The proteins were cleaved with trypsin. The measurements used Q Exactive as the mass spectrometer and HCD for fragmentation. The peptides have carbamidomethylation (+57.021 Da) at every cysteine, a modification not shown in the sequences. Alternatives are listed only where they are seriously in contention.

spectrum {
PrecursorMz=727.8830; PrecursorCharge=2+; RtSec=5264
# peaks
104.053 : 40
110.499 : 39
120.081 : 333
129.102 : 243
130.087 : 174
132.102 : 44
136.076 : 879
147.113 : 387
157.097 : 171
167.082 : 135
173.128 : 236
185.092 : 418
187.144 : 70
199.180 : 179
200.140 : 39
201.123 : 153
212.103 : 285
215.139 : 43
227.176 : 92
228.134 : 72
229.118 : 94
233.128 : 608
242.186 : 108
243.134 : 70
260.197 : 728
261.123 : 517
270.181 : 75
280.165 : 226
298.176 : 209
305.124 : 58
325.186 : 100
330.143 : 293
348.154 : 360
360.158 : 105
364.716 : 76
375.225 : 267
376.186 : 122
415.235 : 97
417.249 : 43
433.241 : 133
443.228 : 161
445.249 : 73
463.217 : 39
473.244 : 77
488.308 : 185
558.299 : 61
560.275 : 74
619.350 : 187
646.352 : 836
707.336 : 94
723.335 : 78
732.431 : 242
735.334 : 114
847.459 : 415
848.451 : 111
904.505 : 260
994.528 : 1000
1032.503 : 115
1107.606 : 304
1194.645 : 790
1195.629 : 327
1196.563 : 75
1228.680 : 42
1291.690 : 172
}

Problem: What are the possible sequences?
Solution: YPSIFDLMLDLK - firm

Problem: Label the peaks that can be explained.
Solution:
m/z 104.05: M immonium
m/z 120.08: F immonium
m/z 129.10: y1-H2O
m/z 130.09: y1-NH3
m/z 136.08: Y immonium
m/z 147.11: y1
m/z 157.10: int(PS-CO)
m/z 167.08: int(PS-H2O)
m/z 173.13: int(SI-CO)
m/z 185.09: int(PS)
m/z 201.12: int(SI)
m/z 229.12: int(DL)
m/z 233.13: a2
m/z 242.19: y2-H2O
m/z 260.20: y2
m/z 261.12: b2
m/z 280.17: int(PSI-H2O)
m/z 298.18: int(PSI)
m/z 330.14: b3-H2O
m/z 348.15: b3
m/z 360.16: int(DLM)
m/z 375.23: y3
m/z 376.19: int(IFD)
m/z 443.23: b4-H2O
m/z 463.22: int(SIFD)
m/z 473.24: int(DLML)
m/z 488.31: y4
m/z 560.28: int(PSIFD)
m/z 619.35: y5
m/z 646.35: y11^2
m/z 723.34: b6
m/z 732.43: y6
m/z 847.46: y7
m/z 994.53: y8
m/z 1107.61: y9
m/z 1194.65: y10
m/z 1291.69: y11

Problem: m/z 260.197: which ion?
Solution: Ion y2 is the peak at m/z 260.197: the last 2 residues (LK), charge 1+.

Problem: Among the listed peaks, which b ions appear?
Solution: b2, b3 and b6.